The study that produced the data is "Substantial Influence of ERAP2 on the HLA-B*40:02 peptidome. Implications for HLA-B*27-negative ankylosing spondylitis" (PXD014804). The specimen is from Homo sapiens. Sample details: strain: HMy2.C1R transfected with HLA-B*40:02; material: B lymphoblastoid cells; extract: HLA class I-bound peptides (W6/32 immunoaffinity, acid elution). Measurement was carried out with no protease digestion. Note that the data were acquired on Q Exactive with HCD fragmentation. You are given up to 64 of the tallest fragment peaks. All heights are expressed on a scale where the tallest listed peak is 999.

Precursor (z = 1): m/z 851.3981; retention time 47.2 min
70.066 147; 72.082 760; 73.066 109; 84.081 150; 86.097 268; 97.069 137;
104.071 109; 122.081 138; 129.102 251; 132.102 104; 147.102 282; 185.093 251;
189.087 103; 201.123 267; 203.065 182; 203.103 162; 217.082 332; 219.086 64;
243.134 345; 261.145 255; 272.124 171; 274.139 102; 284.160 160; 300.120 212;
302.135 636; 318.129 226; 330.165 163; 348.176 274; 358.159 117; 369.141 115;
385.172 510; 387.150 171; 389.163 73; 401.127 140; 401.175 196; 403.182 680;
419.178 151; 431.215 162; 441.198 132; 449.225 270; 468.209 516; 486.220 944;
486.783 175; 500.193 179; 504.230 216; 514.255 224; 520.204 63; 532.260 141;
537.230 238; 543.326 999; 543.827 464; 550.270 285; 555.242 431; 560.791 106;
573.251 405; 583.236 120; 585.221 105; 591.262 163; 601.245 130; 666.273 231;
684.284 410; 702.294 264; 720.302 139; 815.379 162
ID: SDVTTSEL
Chance of being right: 0.99
Modified residues: none | Calculated mass: 850.3920 Da | Error: -1.4 ppm | Matched intensity: 55% | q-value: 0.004 | From protein: Histone-binding protein RBBP7 (RBBP7, Q16576) | Location: 413-420 | Species: Homo sapiens | Measured neutral mass: 850.391 Da | Order not fixed by the main ion series: S1-D2
Peak labels:
70.066 147 (?); 72.082 760 (immonium V); 73.066 109 (?); 84.081 150 (?); 86.097 268 (immonium L/I); 97.069 137 (?);
104.071 109 (?); 122.081 138 (?); 129.102 251 (?); 132.102 104 (y1); 147.102 282 (?); 185.093 251 (int TT-H2O);
189.087 103 (int TS); 201.123 267 (int VT); 203.065 182 (b2); 203.103 162 (int TT); 217.082 332 (int SE); 219.086 64 (?);
243.134 345 (y2-H2O); 261.145 255 (y2); 272.124 171 (?); 274.139 102 (a3); 284.160 160 (?); 300.120 212 (int TSE-H2O);
302.135 636 (b3); 318.129 226 (int TSE); 330.165 163 (y3-H2O); 348.176 274 (y3); 358.159 117 (?); 369.141 115 (?);
385.172 510 (b4-H2O); 387.150 171 (?); 389.163 73 (?); 401.127 140 (?); 401.175 196 (?); 403.182 680 (b4);
419.178 151 (int TTSE); 431.215 162 (y4-H2O); 441.198 132 (?); 449.225 270 (y4); 468.209 516 (?); 486.220 944 (b5-H2O);
486.783 175 (?); 500.193 179 (?); 504.230 216 (b5); 514.255 224 (?); 520.204 63 (?); 532.260 141 (y5-H2O);
537.230 238 (?); 543.326 999 (?); 543.827 464 (?); 550.270 285 (y5); 555.242 431 (?); 560.791 106 (?);
573.251 405 (b6-H2O); 583.236 120 (?); 585.221 105 (?); 591.262 163 (b6); 601.245 130 (?); 666.273 231 (?);
684.284 410 (?); 702.294 264 (b7-H2O); 720.302 139 (b7); 815.379 162 (?)